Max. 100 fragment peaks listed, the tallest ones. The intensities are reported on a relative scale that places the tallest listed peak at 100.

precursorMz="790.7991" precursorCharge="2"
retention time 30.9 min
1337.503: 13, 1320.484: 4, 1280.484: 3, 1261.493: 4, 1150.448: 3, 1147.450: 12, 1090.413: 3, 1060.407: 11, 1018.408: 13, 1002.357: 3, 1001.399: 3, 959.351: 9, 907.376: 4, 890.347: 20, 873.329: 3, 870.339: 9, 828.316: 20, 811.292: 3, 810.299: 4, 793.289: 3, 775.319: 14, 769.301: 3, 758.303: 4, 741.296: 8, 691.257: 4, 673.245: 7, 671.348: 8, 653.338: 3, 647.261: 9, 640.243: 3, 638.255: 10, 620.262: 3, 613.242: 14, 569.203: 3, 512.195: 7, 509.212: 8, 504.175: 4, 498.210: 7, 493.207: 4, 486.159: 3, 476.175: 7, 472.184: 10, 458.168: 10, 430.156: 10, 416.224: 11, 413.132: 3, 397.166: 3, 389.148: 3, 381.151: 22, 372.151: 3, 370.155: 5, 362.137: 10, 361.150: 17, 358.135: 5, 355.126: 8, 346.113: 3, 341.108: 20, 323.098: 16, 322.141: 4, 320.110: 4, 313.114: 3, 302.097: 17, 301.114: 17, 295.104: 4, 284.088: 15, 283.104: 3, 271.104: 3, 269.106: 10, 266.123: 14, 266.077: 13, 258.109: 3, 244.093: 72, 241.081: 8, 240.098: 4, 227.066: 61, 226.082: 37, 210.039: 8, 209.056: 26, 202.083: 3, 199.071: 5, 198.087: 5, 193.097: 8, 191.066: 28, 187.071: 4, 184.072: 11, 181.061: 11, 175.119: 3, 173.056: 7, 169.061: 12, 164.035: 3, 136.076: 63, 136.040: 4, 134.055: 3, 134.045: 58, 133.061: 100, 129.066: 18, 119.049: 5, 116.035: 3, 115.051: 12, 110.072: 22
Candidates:
1. DQGGYTMHQDQEGD (99%)
Modified residues: none
Elemental formula: C62H89N19O28S
Calculated monoisotopic mass: 1579.5845 Da
Intensity explained: 59%
Backbone bonds with an ion: 11 of 13
Measured neutral mass: 1579.584 Da
Annotation: {"immonium H": 110.072, "int(GG)": 115.051, "y1-H2O+": 116.035, "y1+": 134.045, "immonium Y": 136.076, "int(EG-H2O)": 169.061, "y2-H2O+": 173.056, "int(EG)": 187.071, "y2+": 191.066, "b2-H2O+": 226.082, "b2-NH3+": 227.066, "int(QE-H2O)": 240.098, "b2+": 244.093, "int(QE)": 258.109, "int(HQ)": 266.123, "int(MH)": 269.106, "b3-H2O+": 283.104, "b3-NH3+": 284.088, "b3+": 301.114, "y3-H2O+": 302.097, "y3+": 320.110, "int(GYT)": 322.141, "b4-NH3+": 341.108, "b4+": 358.135, "int(TMH)": 370.155, "int(QDQ)": 372.151, "int(HQD)": 381.151, "int(MHQ)": 397.166, "y4-H2O+": 430.156, "int(TMHQ)": 498.210, "b5-NH3+": 504.175, "int(HQDQ)": 509.212, "int(MHQD)": 512.195, "y6-H2O+": 673.245, "y6+": 691.257, "y7-H2O+": 810.299, "y7-NH3+": 811.292, "y7+": 828.316, "b8-NH3+": 873.329, "b8+": 890.347, "y8+": 959.351, "b9+": 1018.408, "y9+": 1060.407, "b11+": 1261.493, "y11+": 1280.484, "y12-NH3+": 1320.484, "y12+": 1337.503}

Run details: Sample from Homo sapiens. MS2 fragmentation method: HCD.